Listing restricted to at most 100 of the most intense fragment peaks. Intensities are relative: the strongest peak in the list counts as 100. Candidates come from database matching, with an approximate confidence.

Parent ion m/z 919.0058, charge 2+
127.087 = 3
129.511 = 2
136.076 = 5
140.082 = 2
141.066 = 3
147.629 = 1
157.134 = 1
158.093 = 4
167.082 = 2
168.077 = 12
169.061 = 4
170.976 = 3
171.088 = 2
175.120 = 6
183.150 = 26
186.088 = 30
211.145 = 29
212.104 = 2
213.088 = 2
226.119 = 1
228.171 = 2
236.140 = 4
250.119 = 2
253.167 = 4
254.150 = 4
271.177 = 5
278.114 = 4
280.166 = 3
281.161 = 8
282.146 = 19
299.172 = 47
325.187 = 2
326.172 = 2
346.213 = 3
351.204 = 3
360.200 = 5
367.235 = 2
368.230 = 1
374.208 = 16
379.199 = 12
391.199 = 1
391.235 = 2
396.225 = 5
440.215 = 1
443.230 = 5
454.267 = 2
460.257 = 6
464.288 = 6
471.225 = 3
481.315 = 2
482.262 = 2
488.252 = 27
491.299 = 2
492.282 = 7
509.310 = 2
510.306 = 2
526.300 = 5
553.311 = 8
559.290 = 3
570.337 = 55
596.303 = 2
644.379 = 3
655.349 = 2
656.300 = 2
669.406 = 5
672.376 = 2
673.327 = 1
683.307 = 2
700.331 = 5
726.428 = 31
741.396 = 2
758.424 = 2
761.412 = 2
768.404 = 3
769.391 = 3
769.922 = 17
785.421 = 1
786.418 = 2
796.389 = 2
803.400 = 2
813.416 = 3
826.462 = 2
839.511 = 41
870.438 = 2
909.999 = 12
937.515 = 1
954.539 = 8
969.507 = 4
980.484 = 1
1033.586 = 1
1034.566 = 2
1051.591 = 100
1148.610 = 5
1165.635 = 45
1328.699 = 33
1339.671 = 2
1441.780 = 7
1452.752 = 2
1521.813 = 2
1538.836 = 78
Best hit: QGIPLYNPDIGVPLGQR (99%)
Mods: none
Calculated monoisotopic mass: 1835.9894 Da
Explained intensity: 89%
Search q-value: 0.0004
Residues whose order the peaks leave open: Q1-G2, P13-L14, G15-Q16
Fragment annotation: 1051.591: y10, 1538.836: y14, 570.337: y5, 299.172: b3, 1165.635: y11, 839.511: y8, 1328.699: y12, 726.428: y7, 186.088: b2, 211.145: internal-IP, 488.252: internal-PLYN, 183.150: internal-IP-28, 282.146: b3-17, 769.922: y14^2, 374.208: internal-PLY, 379.199: b4-17, 168.077: b2-18, 909.999: precursor-18^2, 281.161: b3-18, 954.539: y9, 553.311: y5-17, 1441.780: y13, 492.282: b5-17, 175.120: y1, 396.225: b4, 526.300: y10^2, 669.406: y6, 1148.610: y11-17, 360.200: y3, 271.177: a3, 700.331: internal-PLYNPD, 136.076: immonium Y, 158.093: a2, 278.114: internal-YN, 169.061: b2-17, 254.150: internal-GVP, 768.404: b7-18, 769.391: b7-17, 644.379: a6, 482.262: internal-PDIGV, 1034.566: y10-17, 672.376: b6, 786.418: b7, 1521.813: y14-17, 367.235: internal-IGVP, 758.424: a7, 212.104: internal-NP, 213.088: internal-PD, 509.310: b5, 481.315: a5, 491.299: b5-18, 826.462: y15^2, 250.119: internal-YN-28, 761.412: y14-17^2, 655.349: b6-17, 326.172: internal-PDI, 937.515: y9-17, 1033.586: y10-18, 391.199: internal-LYN, 980.484: b9-18, 440.215: internal-NPDI, 368.230: a4

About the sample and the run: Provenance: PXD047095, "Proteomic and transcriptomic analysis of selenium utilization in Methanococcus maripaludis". The sample is from Methanococcus maripaludis. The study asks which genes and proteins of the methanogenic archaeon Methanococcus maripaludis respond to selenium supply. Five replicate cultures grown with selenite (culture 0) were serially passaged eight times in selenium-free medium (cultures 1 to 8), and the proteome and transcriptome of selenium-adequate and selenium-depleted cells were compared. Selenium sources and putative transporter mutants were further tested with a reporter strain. The sample: strain: JJ (DSM 2067); genome: CP026606; material: cells; medium: McSe medium. Protein cleavage by trypsin. The fragmentation method was HCD, and the measurements were made on Q Exactive.